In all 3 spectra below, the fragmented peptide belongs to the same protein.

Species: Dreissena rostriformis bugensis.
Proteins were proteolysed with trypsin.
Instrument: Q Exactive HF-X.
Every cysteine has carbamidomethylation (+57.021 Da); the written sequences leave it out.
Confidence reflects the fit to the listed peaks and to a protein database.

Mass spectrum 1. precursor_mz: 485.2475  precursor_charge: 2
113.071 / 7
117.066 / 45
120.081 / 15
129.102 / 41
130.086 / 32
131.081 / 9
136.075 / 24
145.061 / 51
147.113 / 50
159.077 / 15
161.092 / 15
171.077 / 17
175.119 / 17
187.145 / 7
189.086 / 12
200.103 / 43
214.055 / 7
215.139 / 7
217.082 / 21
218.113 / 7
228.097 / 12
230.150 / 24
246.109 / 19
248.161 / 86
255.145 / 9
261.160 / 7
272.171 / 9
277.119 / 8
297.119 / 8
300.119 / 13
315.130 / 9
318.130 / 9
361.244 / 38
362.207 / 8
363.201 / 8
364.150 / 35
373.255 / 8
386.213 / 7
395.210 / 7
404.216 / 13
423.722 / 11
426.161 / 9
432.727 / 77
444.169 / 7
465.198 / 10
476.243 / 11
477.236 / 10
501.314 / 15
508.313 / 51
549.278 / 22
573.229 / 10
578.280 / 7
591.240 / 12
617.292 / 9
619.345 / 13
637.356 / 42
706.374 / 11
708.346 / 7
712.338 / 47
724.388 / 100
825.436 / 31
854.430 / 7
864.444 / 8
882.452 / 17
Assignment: SGTSEFLTK
Conf.: 99%
Peak identities:
113.071 / 7 (n/a)
117.066 / 45 (a2+)
120.081 / 15 (imm(F))
129.102 / 41 (y1-H2O+)
130.086 / 32 (y1-NH3+)
131.081 / 9 (internal-GT-CO)
136.075 / 24 (n/a)
145.061 / 51 (b2+)
147.113 / 50 (y1+)
159.077 / 15 (internal-GT)
161.092 / 15 (internal-TS-CO)
171.077 / 17 (internal-TS-H2O)
175.119 / 17 (n/a)
187.145 / 7 (internal-LT-CO)
189.086 / 12 (internal-TS)
200.103 / 43 (n/a)
214.055 / 7 (n/a)
215.139 / 7 (internal-LT)
217.082 / 21 (internal-SE)
218.113 / 7 (a3+)
228.097 / 12 (b3-H2O+)
230.150 / 24 (y2-H2O+)
246.109 / 19 (b3+)
248.161 / 86 (y2+)
255.145 / 9 (n/a)
261.160 / 7 (internal-FL)
272.171 / 9 (n/a)
277.119 / 8 (internal-EF)
297.119 / 8 (n/a)
300.119 / 13 (internal-TSE-H2O)
315.130 / 9 (b4-H2O+)
318.130 / 9 (internal-TSE)
361.244 / 38 (y3+)
362.207 / 8 (internal-FLT)
363.201 / 8 (n/a)
364.150 / 35 (internal-SEF)
373.255 / 8 (n/a)
386.213 / 7 (n/a)
395.210 / 7 (n/a)
404.216 / 13 (y7-H2O++)
423.722 / 11 (n/a)
426.161 / 9 (n/a)
432.727 / 77 (y8-H2O++)
444.169 / 7 (b5-H2O+)
465.198 / 10 (internal-TSEF)
476.243 / 11 (prec-H2O++)
477.236 / 10 (internal-SEFL)
501.314 / 15 (n/a)
508.313 / 51 (y4+)
549.278 / 22 (n/a)
573.229 / 10 (n/a)
578.280 / 7 (n/a)
591.240 / 12 (b6-H2O+)
617.292 / 9 (n/a)
619.345 / 13 (y5-H2O+)
637.356 / 42 (y5+)
706.374 / 11 (y6-H2O+)
708.346 / 7 (n/a)
712.338 / 47 (n/a)
724.388 / 100 (y6+)
825.436 / 31 (y7+)
854.430 / 7 (n/a)
864.444 / 8 (y8-H2O+)
882.452 / 17 (y8+)

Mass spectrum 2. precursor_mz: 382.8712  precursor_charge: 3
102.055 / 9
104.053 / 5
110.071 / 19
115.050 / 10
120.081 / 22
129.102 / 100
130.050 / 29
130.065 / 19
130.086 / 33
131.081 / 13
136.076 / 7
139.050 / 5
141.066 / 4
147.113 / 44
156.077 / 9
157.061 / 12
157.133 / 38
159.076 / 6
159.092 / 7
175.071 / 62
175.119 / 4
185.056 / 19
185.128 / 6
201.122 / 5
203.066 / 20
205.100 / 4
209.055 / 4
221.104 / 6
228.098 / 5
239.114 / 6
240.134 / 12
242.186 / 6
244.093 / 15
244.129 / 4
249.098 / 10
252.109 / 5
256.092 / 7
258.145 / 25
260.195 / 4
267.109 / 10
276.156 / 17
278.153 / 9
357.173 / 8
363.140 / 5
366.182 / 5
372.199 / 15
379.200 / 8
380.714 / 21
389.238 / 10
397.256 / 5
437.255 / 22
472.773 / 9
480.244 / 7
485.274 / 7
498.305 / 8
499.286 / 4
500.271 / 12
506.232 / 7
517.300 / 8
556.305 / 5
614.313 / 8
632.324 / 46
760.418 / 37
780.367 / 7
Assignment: DSALKDQIEK
Conf.: 99%
Peak identities:
102.055 / 9 (imm(E))
104.053 / 5 (n/a)
110.071 / 19 (n/a)
115.050 / 10 (n/a)
120.081 / 22 (n/a)
129.102 / 100 (y1-H2O+)
130.050 / 29 (n/a)
130.065 / 19 (n/a)
130.086 / 33 (y1-NH3+)
131.081 / 13 (internal-SA-CO)
136.076 / 7 (n/a)
139.050 / 5 (n/a)
141.066 / 4 (internal-SA-H2O)
147.113 / 44 (y1+)
156.077 / 9 (n/a)
157.061 / 12 (n/a)
157.133 / 38 (internal-AL-CO)
159.076 / 6 (internal-SA)
159.092 / 7 (n/a)
175.071 / 62 (a2+)
175.119 / 4 (n/a)
185.056 / 19 (b2-H2O+)
185.128 / 6 (internal-AL)
201.122 / 5 (n/a)
203.066 / 20 (b2+)
205.100 / 4 (n/a)
209.055 / 4 (n/a)
221.104 / 6 (n/a)
228.098 / 5 (n/a)
239.114 / 6 (n/a)
240.134 / 12 (n/a)
242.186 / 6 (internal-LK)
244.093 / 15 (internal-DQ)
244.129 / 4 (internal-KD)
249.098 / 10 (n/a)
252.109 / 5 (n/a)
256.092 / 7 (b3-H2O+)
258.145 / 25 (b5++)
260.195 / 4 (n/a)
267.109 / 10 (n/a)
276.156 / 17 (y2+)
278.153 / 9 (n/a)
357.173 / 8 (n/a)
363.140 / 5 (n/a)
366.182 / 5 (n/a)
372.199 / 15 (y6-NH3++)
379.200 / 8 (n/a)
380.714 / 21 (y6++)
389.238 / 10 (y3+)
397.256 / 5 (n/a)
437.255 / 22 (y7++)
472.773 / 9 (y8++)
480.244 / 7 (n/a)
485.274 / 7 (internal-LKDQ)
498.305 / 8 (n/a)
499.286 / 4 (y4-H2O+)
500.271 / 12 (y4-NH3+)
506.232 / 7 (n/a)
517.300 / 8 (y4+)
556.305 / 5 (n/a)
614.313 / 8 (y5-H2O+)
632.324 / 46 (y5+)
760.418 / 37 (y6+)
780.367 / 7 (n/a)

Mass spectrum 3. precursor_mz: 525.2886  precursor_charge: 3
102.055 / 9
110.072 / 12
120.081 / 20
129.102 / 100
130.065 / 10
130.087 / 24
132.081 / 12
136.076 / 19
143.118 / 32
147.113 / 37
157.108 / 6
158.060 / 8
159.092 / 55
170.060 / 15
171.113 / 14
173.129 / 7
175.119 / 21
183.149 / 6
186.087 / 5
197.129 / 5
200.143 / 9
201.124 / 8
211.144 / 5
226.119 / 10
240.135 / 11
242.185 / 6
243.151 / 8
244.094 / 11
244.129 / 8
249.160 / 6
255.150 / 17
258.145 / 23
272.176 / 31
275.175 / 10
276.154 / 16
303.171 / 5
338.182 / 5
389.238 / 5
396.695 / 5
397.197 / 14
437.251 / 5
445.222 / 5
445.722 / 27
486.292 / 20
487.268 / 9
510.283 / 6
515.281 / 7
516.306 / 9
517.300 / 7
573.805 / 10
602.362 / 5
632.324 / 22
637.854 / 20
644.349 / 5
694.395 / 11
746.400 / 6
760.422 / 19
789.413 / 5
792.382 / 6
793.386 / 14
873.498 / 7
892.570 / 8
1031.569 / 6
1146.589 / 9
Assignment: WLKDSALKDQIEK
Conf.: 99%
Peak identities:
102.055 / 9 (imm(E))
110.072 / 12 (n/a)
120.081 / 20 (n/a)
129.102 / 100 (y1-H2O+)
130.065 / 10 (n/a)
130.087 / 24 (y1-NH3+)
132.081 / 12 (n/a)
136.076 / 19 (n/a)
143.118 / 32 (n/a)
147.113 / 37 (y1+)
157.108 / 6 (n/a)
158.060 / 8 (n/a)
159.092 / 55 (imm(W))
170.060 / 15 (n/a)
171.113 / 14 (n/a)
173.129 / 7 (n/a)
175.119 / 21 (n/a)
183.149 / 6 (n/a)
186.087 / 5 (n/a)
197.129 / 5 (n/a)
200.143 / 9 (n/a)
201.124 / 8 (n/a)
211.144 / 5 (n/a)
226.119 / 10 (n/a)
240.135 / 11 (n/a)
242.185 / 6 (n/a)
243.151 / 8 (n/a)
244.094 / 11 (n/a)
244.129 / 8 (n/a)
249.160 / 6 (n/a)
255.150 / 17 (n/a)
258.145 / 23 (y2-H2O+)
272.176 / 31 (a2+)
275.175 / 10 (n/a)
276.154 / 16 (y2+)
303.171 / 5 (n/a)
338.182 / 5 (n/a)
389.238 / 5 (y3+)
396.695 / 5 (n/a)
397.197 / 14 (n/a)
437.251 / 5 (y7++)
445.222 / 5 (n/a)
445.722 / 27 (n/a)
486.292 / 20 (n/a)
487.268 / 9 (n/a)
510.283 / 6 (n/a)
515.281 / 7 (n/a)
516.306 / 9 (n/a)
517.300 / 7 (y4+)
573.805 / 10 (y10++)
602.362 / 5 (n/a)
632.324 / 22 (y5+)
637.854 / 20 (y11++)
644.349 / 5 (n/a)
694.395 / 11 (y12++)
746.400 / 6 (n/a)
760.422 / 19 (y6+)
789.413 / 5 (n/a)
792.382 / 6 (n/a)
793.386 / 14 (n/a)
873.498 / 7 (y7+)
892.570 / 8 (n/a)
1031.569 / 6 (y9+)
1146.589 / 9 (y10+)

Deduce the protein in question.
Histidine kinase/HSP90-like ATPase domain-containing protein (DPMN_005153, A0A9D4MS56, Dreissena polymorpha).

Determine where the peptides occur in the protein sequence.
SGTSEFLTK (169-177), WLKDSALKDQIEK (621-633), DSALKDQIEK (624-633).

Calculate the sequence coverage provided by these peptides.
They cover 3% of the protein, 22 of its 798 residues.